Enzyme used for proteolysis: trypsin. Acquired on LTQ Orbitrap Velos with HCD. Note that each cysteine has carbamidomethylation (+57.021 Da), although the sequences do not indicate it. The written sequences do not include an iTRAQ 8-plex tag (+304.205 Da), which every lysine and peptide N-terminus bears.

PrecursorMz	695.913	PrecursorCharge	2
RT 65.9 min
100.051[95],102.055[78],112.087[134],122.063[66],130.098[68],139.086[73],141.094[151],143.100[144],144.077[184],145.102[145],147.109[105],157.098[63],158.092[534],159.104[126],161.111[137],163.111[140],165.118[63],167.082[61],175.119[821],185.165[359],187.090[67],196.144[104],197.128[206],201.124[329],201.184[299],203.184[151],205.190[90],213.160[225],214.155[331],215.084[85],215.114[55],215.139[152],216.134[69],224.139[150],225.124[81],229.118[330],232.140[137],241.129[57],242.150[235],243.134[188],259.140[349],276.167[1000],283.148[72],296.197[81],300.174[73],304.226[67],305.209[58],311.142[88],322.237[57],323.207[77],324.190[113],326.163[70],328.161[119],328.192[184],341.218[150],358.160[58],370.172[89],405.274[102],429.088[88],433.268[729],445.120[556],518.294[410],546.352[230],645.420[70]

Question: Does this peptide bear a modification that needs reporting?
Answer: Modifications to report: none.

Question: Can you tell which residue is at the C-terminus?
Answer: The residue is arginine (R).

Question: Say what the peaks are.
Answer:
- y1+ +R, 175.119
- y2+ +T, 276.167
- y4+ +LE, 518.294
- b1+ +Q, 433.268
- b2+ +L, 546.352
- b3+ +V, 645.420
- y1-NH3+, 158.092
- y2-NH3+, 259.140
- a1+, 405.274
- internal DLE, 358.160
- imm E, 102.055
- imm R-NH3, 112.087
- tag ion, 305.209

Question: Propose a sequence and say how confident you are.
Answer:
  QLVIDLETR (prob. 0.99)

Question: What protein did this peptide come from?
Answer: Caspase-9 (Casp9, A0A9K3Y7W8, Rattus norvegicus), residues 57 to 65; it is shared, with other genes numbering 4.

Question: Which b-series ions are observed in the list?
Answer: b1, b2 and b3.

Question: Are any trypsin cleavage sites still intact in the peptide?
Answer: None were missed.

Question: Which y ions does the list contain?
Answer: y1, y2 and y4.